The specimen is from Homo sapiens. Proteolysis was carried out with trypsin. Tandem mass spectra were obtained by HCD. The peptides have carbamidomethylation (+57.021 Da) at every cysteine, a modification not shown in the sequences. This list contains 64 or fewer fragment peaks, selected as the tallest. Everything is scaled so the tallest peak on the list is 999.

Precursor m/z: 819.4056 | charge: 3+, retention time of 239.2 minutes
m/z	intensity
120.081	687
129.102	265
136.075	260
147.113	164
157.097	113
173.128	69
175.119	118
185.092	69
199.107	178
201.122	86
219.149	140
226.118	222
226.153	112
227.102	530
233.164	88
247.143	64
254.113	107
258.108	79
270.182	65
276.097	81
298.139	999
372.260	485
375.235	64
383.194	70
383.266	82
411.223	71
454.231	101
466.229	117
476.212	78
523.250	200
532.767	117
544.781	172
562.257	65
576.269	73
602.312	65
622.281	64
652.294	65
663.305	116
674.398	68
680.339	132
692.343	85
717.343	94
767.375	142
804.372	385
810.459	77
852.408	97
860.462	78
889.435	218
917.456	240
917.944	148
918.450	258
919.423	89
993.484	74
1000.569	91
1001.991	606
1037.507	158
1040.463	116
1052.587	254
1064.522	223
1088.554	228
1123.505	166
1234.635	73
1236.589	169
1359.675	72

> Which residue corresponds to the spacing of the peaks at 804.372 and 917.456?
Difference 113.084, in line with leucine or isoleucine (L/I) (residue mass 113.084).

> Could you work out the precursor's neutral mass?
2455.195 Da, found by subtracting 1.00728 from the m/z and multiplying the difference by 3.

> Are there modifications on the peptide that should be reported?
Yes. On the peptide: carbamylation on the N-terminus.

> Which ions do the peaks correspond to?
ion	m/z
F immonium	120.081
a(1)	129.102
y(1)	147.113
b(1)	157.097
internal LS-CO	173.128
internal PS	185.092
internal PE-CO	199.107
internal LS	201.122
internal PAG	226.118
a(2)	226.153
internal PE	227.102
internal PEA	298.139
y(3)	372.260
b(3)	383.194
b(4)	454.231
internal PEAPA	466.229
internal PEAPAG	523.250
y(9)^2	532.767
y(5)	602.312
y(6)	717.343
y(22)^3	767.375
y(7)	804.372
y(16)^2	889.435
y(8)	917.456
y(17)^2	917.944
y(17)^2 M+1	918.450
y(19)-NH3^2	993.484
y(19)^2	1001.991
y(20)^2	1037.507
y(9)	1064.522
y(11)	1234.635

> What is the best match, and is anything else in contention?
[Carbamyl]-IPEAPAGPPSDFGLFLSDDDPKK (confidence 99%)